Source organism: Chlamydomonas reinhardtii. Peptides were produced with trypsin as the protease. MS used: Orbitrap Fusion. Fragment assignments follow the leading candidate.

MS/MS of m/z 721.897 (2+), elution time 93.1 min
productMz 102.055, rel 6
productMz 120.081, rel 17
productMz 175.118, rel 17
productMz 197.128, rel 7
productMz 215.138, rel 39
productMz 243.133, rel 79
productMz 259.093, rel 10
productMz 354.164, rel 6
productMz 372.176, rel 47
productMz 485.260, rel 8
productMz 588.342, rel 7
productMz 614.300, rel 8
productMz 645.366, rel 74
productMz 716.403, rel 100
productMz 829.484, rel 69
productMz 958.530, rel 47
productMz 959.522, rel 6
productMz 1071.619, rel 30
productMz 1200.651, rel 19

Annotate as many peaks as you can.
y1 = 175.118, y6 = 588.342, y7 = 645.366, y8 = 716.403, y9 = 829.484, y10 = 958.530, y11 = 1071.619, y12 = 1200.651, b2 = 243.133, b3 = 372.176, b4 = 485.260, b5 = 614.300, b3-H2O = 354.164, a2 = 215.138, internal EE = 259.093, Imm-E = 102.055

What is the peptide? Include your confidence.
LEELEIAGGTAALR [0.99]

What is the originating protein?
Nucleoside phosphorylase domain-containing protein (CHLRE_08g363300v5, A0A2K3DGN8), residues 374 to 387.